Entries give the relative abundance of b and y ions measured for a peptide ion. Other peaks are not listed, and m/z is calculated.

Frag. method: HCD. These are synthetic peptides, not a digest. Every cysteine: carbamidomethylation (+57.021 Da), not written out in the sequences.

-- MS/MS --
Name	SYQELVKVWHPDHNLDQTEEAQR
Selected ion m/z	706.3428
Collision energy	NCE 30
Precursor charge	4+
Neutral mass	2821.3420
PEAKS
981.479: 245 (b(16)^2); 976.433: 780 (y(8)); 947.520: 254 (b(8)); 867.423: 231 (b(14)^2); 861.406: 650 (y(7)); 858.089: 544 (y(21)^3);
845.382: 322 (y(14)^2); 815.403: 562 (y(20)^3); 810.402: 430 (b(13)^2); 776.853: 400 (y(13)^2); 772.389: 201 (y(19)^3); 733.348: 1000 (y(6));
720.356: 179 (b(6)); 697.341: 650 (b(17)^3); 670.813: 186 (y(11)^2); 654.655: 412 (b(16)^3); 635.833: 164 (b(10)^2); 632.300: 974 (y(5));
621.288: 197 (b(5)); 578.618: 495 (b(14)^3); 508.204: 231 (b(4)); 503.257: 838 (y(4)); 431.207: 144 (y(7)^2); 379.161: 180 (b(3));
374.215: 498 (y(3)); 251.103: 569 (b(2)); 175.119: 221 (y(1))

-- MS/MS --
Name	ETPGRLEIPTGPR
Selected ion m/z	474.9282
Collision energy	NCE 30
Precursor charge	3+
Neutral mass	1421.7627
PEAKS
896.484: 16 (b(8)); 882.504: 17 (y(8)); 783.400: 32 (b(7)); 769.420: 11 (y(7)); 654.357: 14 (b(6)); 647.367: 12 (y(12)^2);
640.378: 30 (y(6)); 596.844: 1000 (y(11)^2); 548.317: 45 (y(10)^2); 527.294: 503 (y(5)); 430.241: 135 (y(4)); 329.193: 66 (y(3));
272.172: 15 (y(2)); 264.150: 297 (y(5)^2); 231.098: 41 (b(2)); 175.119: 56 (y(1))

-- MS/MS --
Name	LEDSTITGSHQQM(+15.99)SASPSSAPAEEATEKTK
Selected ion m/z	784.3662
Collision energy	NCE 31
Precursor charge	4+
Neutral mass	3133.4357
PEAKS
1602.706: 41 (b(15)); 1532.744: 42 (y(15)); 1445.712: 192 (y(14)); 1348.659: 82 (y(13)); 1295.109: 39 (y(25)^2); 1261.627: 103 (y(12));
1238.566: 65 (y(24)^2); 1174.595: 158 (y(11)); 1103.558: 1000 (y(10)); 1006.505: 143 (y(9)); 935.468: 159 (y(8)); 919.428: 36 (y(18)^2);
826.047: 126 (y(24)^3); 806.425: 133 (y(7)); 792.364: 51 (y(23)^3); 766.876: 128 (y(15)^2); 723.360: 431 (y(14)^2); 677.383: 95 (y(6));
631.317: 57 (y(12)^2); 606.346: 63 (y(5)); 587.801: 119 (y(11)^2); 552.283: 644 (y(10)^2); 546.241: 40 (b(5)); 505.298: 43 (y(4));
445.193: 58 (b(4)); 376.255: 37 (y(3)); 358.161: 199 (b(3)); 248.160: 77 (y(2)); 243.134: 499 (b(2)); 147.113: 39 (y(1))

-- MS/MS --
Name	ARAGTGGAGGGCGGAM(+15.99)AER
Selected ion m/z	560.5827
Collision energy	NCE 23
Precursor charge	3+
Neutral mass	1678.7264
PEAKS
1087.470: 21 (b(14)); 1038.409: 78 (y(11)); 1030.448: 57 (b(13)); 981.388: 57 (y(10)); 973.427: 165 (b(12)); 924.366: 94 (y(9));
867.345: 213 (y(8)); 813.396: 324 (b(11)); 756.375: 192 (b(10)); 753.315: 68 (b(18)^2); 707.314: 1000 (y(7)); 699.353: 219 (b(9));
688.793: 67 (b(17)^2); 653.275: 97 (b(16)^2); 650.293: 320 (y(6)); 642.332: 268 (b(8)); 612.248: 18 (y(14)^2); 593.271: 152 (y(5));
583.737: 28 (y(13)^2); 579.757: 137 (b(15)^2); 571.295: 97 (b(7)); 544.239: 133 (b(14)^2); 522.234: 193 (y(4)); 519.708: 348 (y(11)^2);
515.728: 90 (b(13)^2); 491.197: 223 (y(10)^2); 487.217: 340 (b(12)^2); 462.687: 180 (y(9)^2); 434.176: 419 (y(8)^2); 407.202: 178 (b(11)^2);
378.691: 130 (b(10)^2); 375.199: 164 (y(3)); 354.161: 308 (y(7)^2); 350.180: 74 (b(9)^2); 325.650: 84 (y(6)^2); 321.670: 61 (b(8)^2);
304.162: 72 (y(2)); 297.139: 52 (y(5)^2); 261.621: 15 (y(4)^2); 175.119: 87 (y(1))

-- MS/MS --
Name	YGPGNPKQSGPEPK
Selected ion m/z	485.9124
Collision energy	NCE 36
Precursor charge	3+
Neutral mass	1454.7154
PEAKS
1138.585: 48 (y(11)); 1081.564: 12 (y(10)); 967.521: 401 (y(9)); 870.468: 59 (y(8)); 742.373: 164 (y(7)); 646.833: 194 (y(13)^2);
618.323: 210 (y(12)^2); 614.314: 254 (y(6)); 569.796: 96 (y(11)^2); 541.285: 55 (y(10)^2); 527.282: 121 (y(5)); 484.264: 192 (y(9)^2);
470.261: 69 (y(4)); 435.738: 24 (y(8)^2); 244.166: 1000 (y(2)); 221.092: 142 (b(2)); 147.113: 110 (y(1))

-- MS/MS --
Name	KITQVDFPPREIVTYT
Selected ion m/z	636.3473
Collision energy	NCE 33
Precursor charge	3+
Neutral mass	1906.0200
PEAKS
1075.578: 20 (y(9)); 894.488: 63 (b(15)^2); 881.473: 23 (y(7)); 832.456: 123 (b(7)); 812.956: 383 (b(14)^2); 762.433: 401 (b(13)^2);
712.898: 332 (b(12)^2); 685.388: 244 (b(6)); 656.356: 234 (b(11)^2); 596.329: 12 (y(5)); 591.835: 25 (b(10)^2); 570.361: 72 (b(5));
538.293: 15 (y(9)^2); 471.293: 49 (b(4)); 384.177: 16 (y(3)); 343.234: 66 (b(3)); 343.198: 22 (b(6)^2); 283.129: 339 (y(2));
242.186: 135 (b(2)); 120.066: 1000 (y(1))

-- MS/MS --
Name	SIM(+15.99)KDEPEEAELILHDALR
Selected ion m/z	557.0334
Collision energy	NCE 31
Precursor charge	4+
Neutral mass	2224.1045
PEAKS
1079.621: 127 (y(9)); 950.578: 154 (y(8)); 946.419: 119 (b(8)); 939.484: 139 (y(16)^2); 876.430: 89 (b(15)^2); 875.436: 164 (y(15)^2);
837.494: 385 (y(7)); 753.402: 498 (y(13)^2); 751.358: 118 (b(13)^2); 724.410: 826 (y(6)); 720.323: 506 (b(6)); 704.875: 404 (y(12)^2);
684.338: 152 (b(18)^3); 675.670: 490 (y(17)^3); 640.354: 719 (y(11)^2); 638.274: 155 (b(11)^2); 626.658: 217 (y(16)^3); 611.326: 1000 (y(5));
575.833: 750 (y(10)^2); 540.314: 381 (y(9)^2); 538.234: 177 (b(9)^2); 502.603: 792 (y(13)^3); 475.793: 487 (y(8)^2); 474.267: 366 (y(4));
473.713: 239 (b(8)^2); 419.251: 274 (y(7)^2); 409.192: 112 (b(7)^2); 362.709: 362 (y(6)^2); 360.665: 91 (b(6)^2); 359.240: 199 (y(3));
306.167: 425 (y(5)^2); 288.203: 59 (y(2)); 201.123: 457 (b(2)); 175.119: 211 (y(1))

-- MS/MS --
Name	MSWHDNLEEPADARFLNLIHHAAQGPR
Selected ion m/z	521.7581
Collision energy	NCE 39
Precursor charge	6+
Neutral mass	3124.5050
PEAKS
1142.457: 24 (b(9)); 1013.415: 48 (b(8)); 884.372: 64 (b(7)); 873.444: 311 (y(8)); 850.976: 20 (y(15)^2); 771.288: 113 (b(6));
736.385: 724 (y(7)); 705.040: 11 (y(19)^3); 662.026: 127 (y(18)^3); 657.245: 65 (b(5)); 629.675: 98 (y(17)^3); 607.331: 31 (y(11)^2);
605.996: 98 (y(16)^3); 599.326: 1000 (y(6)); 567.653: 218 (y(15)^3); 550.310: 35 (y(10)^2); 542.218: 38 (b(4)); 528.289: 428 (y(5));
507.211: 15 (b(8)^2); 493.768: 66 (y(9)^2); 457.252: 230 (y(4)); 442.690: 10 (b(7)^2); 437.226: 495 (y(8)^2); 386.148: 33 (b(6)^2);
368.696: 743 (y(7)^2); 329.193: 381 (y(3)); 272.172: 151 (y(2)); 229.130: 8 (y(4)^2); 219.080: 55 (b(2)); 175.119: 210 (y(1));
165.100: 19 (y(3)^2); 136.589: 38 (y(2)^2)

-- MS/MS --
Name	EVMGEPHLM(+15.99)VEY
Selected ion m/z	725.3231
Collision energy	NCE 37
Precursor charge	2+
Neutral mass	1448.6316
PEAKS
1221.528: 48 (y(10)); 1139.522: 44 (b(10)); 1090.487: 43 (y(9)); 1040.454: 154 (b(9)); 904.423: 157 (y(7)); 893.419: 89 (b(8));
807.371: 43 (y(6)); 557.228: 21 (y(4)); 417.180: 31 (b(4)); 410.192: 106 (y(3)); 311.124: 46 (y(2)); 229.118: 799 (b(2));
182.081: 1000 (y(1))

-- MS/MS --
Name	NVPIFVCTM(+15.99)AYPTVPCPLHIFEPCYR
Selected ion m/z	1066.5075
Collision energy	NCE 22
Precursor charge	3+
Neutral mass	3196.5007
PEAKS
1588.740: 65 (y(12)); 1492.702: 664 (y(24)^2); 1387.634: 94 (y(22)^2); 1314.099: 195 (y(21)^2); 1312.606: 76 (b(11)); 1264.565: 257 (y(20)^2);
1184.550: 92 (y(19)^2); 1060.508: 240 (y(17)^2); 1024.990: 199 (y(16)^2); 984.461: 72 (y(7)); 943.458: 1000 (y(15)^2); 871.377: 75 (y(6));
830.423: 58 (b(7)); 794.874: 639 (y(12)^2); 670.392: 284 (b(6)); 595.266: 192 (y(4)); 571.324: 204 (b(5)); 424.255: 52 (b(4));
311.171: 82 (b(3)); 214.119: 495 (b(2))

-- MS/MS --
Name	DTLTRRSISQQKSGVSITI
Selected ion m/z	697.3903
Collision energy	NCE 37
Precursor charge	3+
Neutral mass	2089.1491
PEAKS
929.511: 162 (b(17)^2); 872.969: 709 (b(16)^2); 830.448: 116 (b(7)); 829.453: 393 (b(15)^2); 779.918: 329 (b(14)^2); 751.408: 108 (b(13)^2);
743.416: 65 (b(6)); 707.892: 314 (b(12)^2); 643.844: 265 (b(11)^2); 587.315: 68 (b(5)); 579.815: 105 (b(10)^2); 330.166: 47 (b(3));
233.150: 1000 (y(2)); 217.082: 106 (b(2)); 132.102: 357 (y(1))

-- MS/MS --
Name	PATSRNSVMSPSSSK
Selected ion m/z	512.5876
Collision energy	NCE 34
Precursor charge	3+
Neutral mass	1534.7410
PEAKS
944.462: 47 (b(9)); 813.421: 112 (b(8)); 723.334: 221 (y(7)); 719.851: 706 (y(14)^2); 714.353: 112 (b(7)); 684.333: 546 (y(13)^2);
651.809: 75 (b(13)^2); 633.809: 181 (y(12)^2); 608.293: 146 (b(12)^2); 592.294: 246 (y(6)); 564.777: 58 (b(11)^2); 513.278: 550 (b(5));
512.242: 1000 (y(10)^2); 505.262: 421 (y(5)); 472.735: 48 (b(9)^2); 455.221: 98 (y(9)^2); 357.680: 94 (b(7)^2); 321.177: 63 (y(3));
270.145: 58 (b(3)); 253.134: 51 (y(5)^2); 234.145: 183 (y(2)); 169.097: 201 (b(2)); 147.113: 685 (y(1))